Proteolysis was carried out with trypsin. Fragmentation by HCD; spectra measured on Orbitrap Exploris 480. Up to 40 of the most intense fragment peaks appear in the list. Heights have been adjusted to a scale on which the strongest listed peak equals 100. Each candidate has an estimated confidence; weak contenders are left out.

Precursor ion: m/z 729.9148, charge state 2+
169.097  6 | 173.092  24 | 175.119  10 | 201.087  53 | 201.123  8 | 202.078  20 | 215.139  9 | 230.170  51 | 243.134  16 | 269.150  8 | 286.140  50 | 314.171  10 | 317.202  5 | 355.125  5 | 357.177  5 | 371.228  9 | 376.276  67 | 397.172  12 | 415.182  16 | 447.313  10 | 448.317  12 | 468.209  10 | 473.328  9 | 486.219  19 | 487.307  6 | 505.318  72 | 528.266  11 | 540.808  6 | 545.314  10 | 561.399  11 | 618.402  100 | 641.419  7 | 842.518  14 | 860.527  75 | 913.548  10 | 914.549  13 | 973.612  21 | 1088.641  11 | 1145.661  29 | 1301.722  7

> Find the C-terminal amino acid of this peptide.
Residue: lysine (K).

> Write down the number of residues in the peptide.
11 residues long.

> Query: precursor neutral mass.
That works out to 1457.815 Da: (m/z − 1.00728) × 2.

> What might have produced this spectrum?
AEIGDIEILEK[+229.1629], 99%

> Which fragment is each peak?
a2 = 173.092; b2 = 201.087; int(EI-CO) = 215.139; whole tag = 230.170; int(EI) = 243.134; int(IGD) = 286.140; b3 = 314.171; y1 = 376.276; int(EIGD) = 415.182; b5-H2O = 468.209; b5 = 486.219; y6^2 = 487.307; y2 = 505.318; y3 = 618.402; y5-H2O = 842.518; y5 = 860.527; y6 = 973.612; y7 = 1088.641; y8 = 1145.661